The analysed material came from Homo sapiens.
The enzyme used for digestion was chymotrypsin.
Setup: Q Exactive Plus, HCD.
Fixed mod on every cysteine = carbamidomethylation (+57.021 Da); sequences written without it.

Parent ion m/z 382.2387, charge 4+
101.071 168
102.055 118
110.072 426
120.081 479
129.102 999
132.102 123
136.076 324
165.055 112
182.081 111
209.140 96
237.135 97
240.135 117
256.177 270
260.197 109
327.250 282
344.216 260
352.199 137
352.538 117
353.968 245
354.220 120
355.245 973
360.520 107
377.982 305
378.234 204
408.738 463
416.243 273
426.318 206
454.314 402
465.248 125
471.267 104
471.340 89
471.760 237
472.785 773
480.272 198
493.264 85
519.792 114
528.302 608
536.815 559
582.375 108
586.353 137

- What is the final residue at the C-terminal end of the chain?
  The residue is leucine or isoleucine (L/I).

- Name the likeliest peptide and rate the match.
  RVVVQKEGVRSRL (prob. 99%)

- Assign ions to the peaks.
  132.102 = y1; 344.216 = y6^2; 408.738 = y7^2; 472.785 = y8^2; 536.815 = y9^2; 586.353 = y10^2; 256.177 = b2; 355.245 = b3; 454.314 = b4; 582.375 = b5; 528.302 = y9-NH3^2; 120.081 = b2-NH3^2; 327.250 = a3; 426.318 = a4; 377.982 = precursor-NH3^4; 101.071 = imm(Q); 102.055 = imm(E); 378.234 = precursor-NH3^4 M+1

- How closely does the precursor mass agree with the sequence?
  The m/z calculates to 382.2376, so the error is +2.9 ppm.